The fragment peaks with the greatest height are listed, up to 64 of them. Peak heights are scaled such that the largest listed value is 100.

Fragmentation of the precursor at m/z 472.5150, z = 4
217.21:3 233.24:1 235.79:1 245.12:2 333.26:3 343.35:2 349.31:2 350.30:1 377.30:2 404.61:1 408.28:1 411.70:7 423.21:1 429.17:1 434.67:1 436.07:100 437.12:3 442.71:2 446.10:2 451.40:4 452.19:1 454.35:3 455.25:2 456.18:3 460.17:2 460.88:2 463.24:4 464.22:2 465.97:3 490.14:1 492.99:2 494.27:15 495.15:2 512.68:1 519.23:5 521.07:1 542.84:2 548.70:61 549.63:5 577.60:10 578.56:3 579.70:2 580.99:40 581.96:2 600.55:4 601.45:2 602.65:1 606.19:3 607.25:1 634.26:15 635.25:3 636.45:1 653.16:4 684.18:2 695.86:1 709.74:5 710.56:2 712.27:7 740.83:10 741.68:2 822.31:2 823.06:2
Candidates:
#1 FPYGGVILRPGFIHGTR: near certain, 99%
Formula: C90H135N25O20; Explained intensity: 41%; Cleavages seen: 6 of 16; Measured neutral mass: 1886.031 Da
Marked peaks:
217.21 3 a2
233.24 1 unassigned
235.79 1 unassigned
245.12 2 unassigned
333.26 3 y3
343.35 2 unassigned
349.31 2 unassigned
350.30 1 unassigned
377.30 2 unassigned
404.61 1 unassigned
408.28 1 unassigned
411.70 7 unassigned
423.21 1 unassigned
429.17 1 unassigned
434.67 1 unassigned
436.07 100 unassigned
437.12 3 unassigned
442.71 2 unassigned
446.10 2 unassigned
451.40 4 unassigned
452.19 1 unassigned
454.35 3 unassigned
455.25 2 unassigned
456.18 3 unassigned
460.17 2 unassigned
460.88 2 unassigned
463.24 4 unassigned
464.22 2 unassigned
465.97 3 unassigned
490.14 1 unassigned
492.99 2 unassigned
494.27 15 y14^3 or a5
495.15 2 unassigned
512.68 1 unassigned
519.23 5 unassigned
521.07 1 unassigned
542.84 2 unassigned
548.70 61 y15^3
549.63 5 unassigned
577.60 10 y10^2
578.56 3 unassigned
579.70 2 unassigned
580.99 40 y16^3
581.96 2 unassigned
600.55 4 unassigned
601.45 2 unassigned
602.65 1 unassigned
606.19 3 unassigned
607.25 1 unassigned
634.26 15 y11^2
635.25 3 unassigned
636.45 1 unassigned
653.16 4 unassigned
684.18 2 unassigned
695.86 1 unassigned
709.74 5 unassigned
710.56 2 unassigned
712.27 7 unassigned
740.83 10 y14^2
741.68 2 unassigned
822.31 2 unassigned
823.06 2 unassigned

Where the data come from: The sample analysed here came from Selaginella moellendorffii. Sample conditions: run type: fraction series; material: green tissue; extract: native protein extract, size exclusion chromatography; fraction: SEC fraction 05. Cleavage enzyme: trypsin. Recorded on Orbitrap Fusion Lumos. Low-resolution MS/MS; allow 0.5 m/z on fragment masses.